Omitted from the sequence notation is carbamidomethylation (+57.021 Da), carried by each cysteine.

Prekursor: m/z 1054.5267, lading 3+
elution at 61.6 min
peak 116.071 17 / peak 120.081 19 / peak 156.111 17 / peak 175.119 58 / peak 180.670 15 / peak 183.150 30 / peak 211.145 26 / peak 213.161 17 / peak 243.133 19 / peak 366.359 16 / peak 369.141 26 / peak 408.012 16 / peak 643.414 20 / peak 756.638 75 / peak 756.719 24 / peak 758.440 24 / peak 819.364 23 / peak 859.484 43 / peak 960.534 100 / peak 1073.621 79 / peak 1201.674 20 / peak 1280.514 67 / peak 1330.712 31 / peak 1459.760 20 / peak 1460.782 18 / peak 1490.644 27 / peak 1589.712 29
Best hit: SSRPEFDW[+31.9898]QDPLVLEEQLTTDEILIR - fairly high
Modifications: dioxidation on W8
Elemental formula: C139H217N35O49
Calculated mass: 3160.5564 Da
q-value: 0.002
Taxon: Homo sapiens
Observed mass: 3160.558 Da
Interpreted peaks:
- 120.081: immonium F
- 175.119: y1+
- 183.150: int PL-CO
- 211.145: int PL
- 213.161: int LV
- 243.133: int LE
- 643.414: y5+
- 758.440: y6+
- 819.364: b7+
- 859.484: y7+
- 960.534: y8+
- 1073.621: y9+
- 1201.674: y10+
- 1280.514: b10+
- 1330.712: y11+
- 1459.760: y12+
- 1490.644: b12+
- 1589.712: b13+

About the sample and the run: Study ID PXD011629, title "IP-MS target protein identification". Experimental condition: material: SDS-PAGE gel band of immunoprecipitate; treatment: immunoprecipitation with monoclonal antibody; extract: antibody pull-down, in-gel digest. Protein cleavage by trypsin. These are HCD spectra.